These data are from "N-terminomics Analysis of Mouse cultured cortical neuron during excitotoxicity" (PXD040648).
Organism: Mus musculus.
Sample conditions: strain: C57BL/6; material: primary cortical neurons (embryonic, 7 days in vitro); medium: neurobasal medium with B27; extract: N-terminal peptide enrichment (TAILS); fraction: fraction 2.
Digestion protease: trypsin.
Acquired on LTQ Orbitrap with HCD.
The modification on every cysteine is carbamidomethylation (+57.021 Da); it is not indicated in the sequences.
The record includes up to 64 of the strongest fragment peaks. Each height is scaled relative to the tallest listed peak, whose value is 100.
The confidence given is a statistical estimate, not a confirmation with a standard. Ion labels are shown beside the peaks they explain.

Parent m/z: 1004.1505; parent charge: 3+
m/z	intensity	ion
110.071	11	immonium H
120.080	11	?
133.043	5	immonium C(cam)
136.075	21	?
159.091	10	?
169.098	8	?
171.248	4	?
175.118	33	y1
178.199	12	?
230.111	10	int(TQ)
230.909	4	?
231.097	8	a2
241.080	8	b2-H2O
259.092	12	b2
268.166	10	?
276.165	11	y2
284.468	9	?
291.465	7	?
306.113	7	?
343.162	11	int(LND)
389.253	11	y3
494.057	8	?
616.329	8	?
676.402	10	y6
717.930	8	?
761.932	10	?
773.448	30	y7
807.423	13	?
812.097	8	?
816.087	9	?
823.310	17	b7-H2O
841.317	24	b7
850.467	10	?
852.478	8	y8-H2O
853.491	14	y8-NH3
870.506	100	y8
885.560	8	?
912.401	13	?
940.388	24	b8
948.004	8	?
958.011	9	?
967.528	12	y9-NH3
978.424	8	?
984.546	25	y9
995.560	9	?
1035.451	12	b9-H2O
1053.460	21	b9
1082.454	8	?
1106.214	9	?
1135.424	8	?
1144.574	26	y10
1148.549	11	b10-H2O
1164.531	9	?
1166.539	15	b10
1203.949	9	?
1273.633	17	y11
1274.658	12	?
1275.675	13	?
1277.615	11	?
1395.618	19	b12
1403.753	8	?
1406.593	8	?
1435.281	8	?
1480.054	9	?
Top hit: EEMQDAHVILNDITQECNPPSSLITR
Confidence: confident
Other possibilities: n/a
Elemental formula: C125H204N36O46S2
Precursor error: +4.1 ppm
Protein's organism: Mus musculus